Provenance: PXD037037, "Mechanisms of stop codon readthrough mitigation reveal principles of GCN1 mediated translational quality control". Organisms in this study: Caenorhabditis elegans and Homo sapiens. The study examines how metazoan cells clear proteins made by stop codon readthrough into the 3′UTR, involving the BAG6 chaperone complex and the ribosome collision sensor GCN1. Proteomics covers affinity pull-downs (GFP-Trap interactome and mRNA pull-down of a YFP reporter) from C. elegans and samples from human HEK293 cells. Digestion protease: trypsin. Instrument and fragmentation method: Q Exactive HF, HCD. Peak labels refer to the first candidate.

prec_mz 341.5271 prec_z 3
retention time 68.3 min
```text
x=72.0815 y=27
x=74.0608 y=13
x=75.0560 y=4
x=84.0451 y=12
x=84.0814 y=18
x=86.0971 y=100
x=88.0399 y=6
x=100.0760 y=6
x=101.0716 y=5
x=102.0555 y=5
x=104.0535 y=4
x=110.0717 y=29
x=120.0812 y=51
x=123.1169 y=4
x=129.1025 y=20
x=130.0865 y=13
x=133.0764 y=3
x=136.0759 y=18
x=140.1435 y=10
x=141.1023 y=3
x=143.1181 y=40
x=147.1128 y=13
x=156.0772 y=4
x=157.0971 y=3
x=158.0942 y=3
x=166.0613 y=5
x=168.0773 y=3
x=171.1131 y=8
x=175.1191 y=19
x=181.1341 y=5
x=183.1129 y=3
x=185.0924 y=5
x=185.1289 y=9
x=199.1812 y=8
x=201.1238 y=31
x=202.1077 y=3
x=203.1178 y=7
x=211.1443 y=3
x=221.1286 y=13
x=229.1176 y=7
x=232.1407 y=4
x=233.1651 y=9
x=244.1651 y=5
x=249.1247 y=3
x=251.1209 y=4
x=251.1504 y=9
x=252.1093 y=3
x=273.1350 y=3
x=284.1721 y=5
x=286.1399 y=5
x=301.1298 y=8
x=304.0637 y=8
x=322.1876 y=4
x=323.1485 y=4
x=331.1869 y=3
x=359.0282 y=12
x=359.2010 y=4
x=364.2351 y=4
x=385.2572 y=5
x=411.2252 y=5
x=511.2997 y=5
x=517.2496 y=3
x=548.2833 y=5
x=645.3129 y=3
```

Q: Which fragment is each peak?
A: {"y1 +K": 147.1128, "y1++": 74.0608, "y3 +YT": 411.2252, "y4 +H": 548.2833, "y5++ +L": 331.1869, "b2 +TF": 249.1247, "y1-H2O": 129.1025, "y1-NH3": 130.0865, "y5-H2O++": 322.1876, "a2": 221.1286, "int(LH)": 251.1504, "int(HY-CO)": 273.1350, "int(HY)": 301.1298, "int(LLH)": 364.2351, "Imm-K-NH3": 84.0814, "Imm-L/I": 86.0971, "Imm-H": 110.0717, "Imm-F": 120.0812, "Imm-Y": 136.0759}

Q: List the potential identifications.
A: TFLLHYTK
Conf.: 98%
Other candidates: none close

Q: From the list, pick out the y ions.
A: y1, y3, y4 and y5.

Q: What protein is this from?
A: Exportin-T (xpo-3, W6RQY2, Caenorhabditis elegans), residues 81 to 88.

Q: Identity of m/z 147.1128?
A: m/z 147.1128 is due to y1, that is, the last residue (K), charge 1+.

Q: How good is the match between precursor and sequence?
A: With a calculated m/z of 341.5272, the error comes to -0.2 ppm.